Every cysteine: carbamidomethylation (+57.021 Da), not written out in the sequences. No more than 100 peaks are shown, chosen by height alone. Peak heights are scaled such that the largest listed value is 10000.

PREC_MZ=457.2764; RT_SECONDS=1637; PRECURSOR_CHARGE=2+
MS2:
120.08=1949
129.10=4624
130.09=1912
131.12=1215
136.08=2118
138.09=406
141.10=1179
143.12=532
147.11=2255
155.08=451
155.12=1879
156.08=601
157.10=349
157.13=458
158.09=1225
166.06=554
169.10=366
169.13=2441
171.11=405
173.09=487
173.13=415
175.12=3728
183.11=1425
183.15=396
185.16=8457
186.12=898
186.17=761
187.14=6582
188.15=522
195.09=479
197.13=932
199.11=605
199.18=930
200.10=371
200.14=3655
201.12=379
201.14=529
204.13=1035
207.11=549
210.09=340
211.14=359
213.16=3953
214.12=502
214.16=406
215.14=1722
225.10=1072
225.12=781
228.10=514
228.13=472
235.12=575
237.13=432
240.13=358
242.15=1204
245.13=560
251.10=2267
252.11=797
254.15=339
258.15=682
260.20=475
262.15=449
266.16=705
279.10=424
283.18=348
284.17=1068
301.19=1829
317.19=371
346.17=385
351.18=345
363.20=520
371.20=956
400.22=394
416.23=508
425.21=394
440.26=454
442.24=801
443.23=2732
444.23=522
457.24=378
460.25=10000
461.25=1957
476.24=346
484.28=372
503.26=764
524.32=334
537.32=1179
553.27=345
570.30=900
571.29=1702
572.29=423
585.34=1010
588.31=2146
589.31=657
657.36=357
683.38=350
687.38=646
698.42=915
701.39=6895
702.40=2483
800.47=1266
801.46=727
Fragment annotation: y1-NH3 = 158.09, y1 = 175.12, a2 = 185.16, a2 13C = 186.17, b2 = 213.16, b2 13C = 214.16, y2-NH3 = 245.13, y2 = 262.15, y3-NH3 = 346.17, y3 = 363.20, y4-H2O = 442.24, y4-NH3 = 443.23, y4-NH3 13C = 444.23, y4 = 460.25, y4 13C = 461.25, y5-H2O = 570.30, y5-NH3 = 571.29, y5-NH3 13C = 572.29, y5 = 588.31, y5 13C = 589.31, y6-H2O = 683.38, y6 = 701.39, y6 13C = 702.40, y7 = 800.47, y7 13C = 801.46
Interpretation: IVIQPTSR
How sure: confident, 99%
Mods: none
Molecular formula: C40H72N12O12
Mass error: -1.1 ppm
Share of listed intensity explained: 43%
Bonds covered: 7 of 7
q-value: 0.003
Precursor neutral mass: 912.538 Da

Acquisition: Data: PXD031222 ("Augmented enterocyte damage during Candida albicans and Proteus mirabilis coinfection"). The study's record names Candida albicans and Proteus mirabilis HI4320. Enzymatic digestion was performed using trypsin. Spectra from Q Exactive HF.